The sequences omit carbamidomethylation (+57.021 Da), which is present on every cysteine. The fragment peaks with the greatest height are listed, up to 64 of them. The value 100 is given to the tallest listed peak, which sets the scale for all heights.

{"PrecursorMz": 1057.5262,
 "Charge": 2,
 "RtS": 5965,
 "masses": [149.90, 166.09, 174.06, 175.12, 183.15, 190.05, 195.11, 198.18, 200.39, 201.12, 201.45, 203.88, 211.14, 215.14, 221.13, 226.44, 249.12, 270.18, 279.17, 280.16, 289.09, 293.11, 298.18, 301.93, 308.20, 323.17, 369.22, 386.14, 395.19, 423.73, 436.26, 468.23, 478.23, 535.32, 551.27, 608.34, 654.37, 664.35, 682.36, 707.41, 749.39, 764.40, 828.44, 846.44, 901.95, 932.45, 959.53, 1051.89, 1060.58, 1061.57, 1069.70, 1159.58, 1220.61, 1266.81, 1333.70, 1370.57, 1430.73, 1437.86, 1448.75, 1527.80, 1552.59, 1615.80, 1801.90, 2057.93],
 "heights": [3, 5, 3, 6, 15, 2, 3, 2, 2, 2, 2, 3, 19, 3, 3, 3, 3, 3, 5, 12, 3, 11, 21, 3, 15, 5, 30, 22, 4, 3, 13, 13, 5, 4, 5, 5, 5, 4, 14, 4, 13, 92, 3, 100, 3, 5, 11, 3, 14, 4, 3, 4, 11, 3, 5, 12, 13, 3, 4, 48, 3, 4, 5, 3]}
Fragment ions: 175.12 = y(1) +R, 369.22 = y(3) +PP, 749.39 = y(7), 846.44 = y(8) +P, 959.53 = y(9) +L, 1060.58 = y(10) +T, 1220.61 = y(11) +C, 1333.70 = y(12) +L, 1430.73 = y(13) +P, 1527.80 = y(14) +P, 764.40 = y(14)^2, 828.44 = y(8)-18, 183.15 = internal PL-28, 195.11 = internal PP, 201.12 = internal LS, 211.14 = internal PL, 215.14 = internal TL, 280.16 = internal PLS-18, 298.18 = internal PLS, 308.20 = internal PPL, 468.23 = internal PPLC, 478.23 = internal PPGPE, 682.36 = internal PPLCTL
Proposed sequence: [Carbamyl]-MDPLSPPLCTLPPGPEPPR - 99%
Modified residues: carbamylation on the N-terminus | Precursor mass error: +2.0 ppm | Bond coverage: 10 of 18 | Order not fixed by the main ion series: M1-S5, P13-E16

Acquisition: Material from Homo sapiens was analysed. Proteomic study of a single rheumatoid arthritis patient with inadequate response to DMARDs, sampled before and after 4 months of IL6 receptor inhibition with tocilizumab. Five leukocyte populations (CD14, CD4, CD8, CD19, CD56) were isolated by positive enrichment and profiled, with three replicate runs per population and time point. Sample details: clinical group: rheumatoid arthritis; material: CD4+ T cells; treatment: tocilizumab; time: 4 months; method: LC-MS/MS Q Exactive. Proteins were cut into peptides with trypsin. Fragmentation used: HCD.